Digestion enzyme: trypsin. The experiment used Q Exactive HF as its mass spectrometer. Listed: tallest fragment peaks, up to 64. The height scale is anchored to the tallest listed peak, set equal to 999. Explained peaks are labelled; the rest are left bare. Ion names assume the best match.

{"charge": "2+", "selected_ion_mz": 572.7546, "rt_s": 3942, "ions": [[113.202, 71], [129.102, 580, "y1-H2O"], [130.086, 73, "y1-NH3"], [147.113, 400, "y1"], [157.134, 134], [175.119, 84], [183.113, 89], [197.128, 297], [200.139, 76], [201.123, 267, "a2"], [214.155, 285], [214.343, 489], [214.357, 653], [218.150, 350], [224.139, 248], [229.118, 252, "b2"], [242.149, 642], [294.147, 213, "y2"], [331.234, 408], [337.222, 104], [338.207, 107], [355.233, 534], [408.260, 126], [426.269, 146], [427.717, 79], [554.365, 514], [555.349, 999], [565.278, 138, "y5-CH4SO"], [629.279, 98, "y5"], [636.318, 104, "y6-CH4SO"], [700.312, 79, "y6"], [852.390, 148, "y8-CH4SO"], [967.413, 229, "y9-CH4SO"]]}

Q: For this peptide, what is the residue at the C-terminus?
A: Residue: lysine (K).

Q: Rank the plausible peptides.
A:
* LDDTAGFMM(+15.99)K: 90%
* LDDTAGFM(+15.99)MK: 5%
Same sequence; the site is what is uncertain.

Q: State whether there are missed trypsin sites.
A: Zero.

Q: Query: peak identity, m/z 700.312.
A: The identity of the m/z 700.312 peak is y6: the last 6 residues (AGFMMK), charge 1+.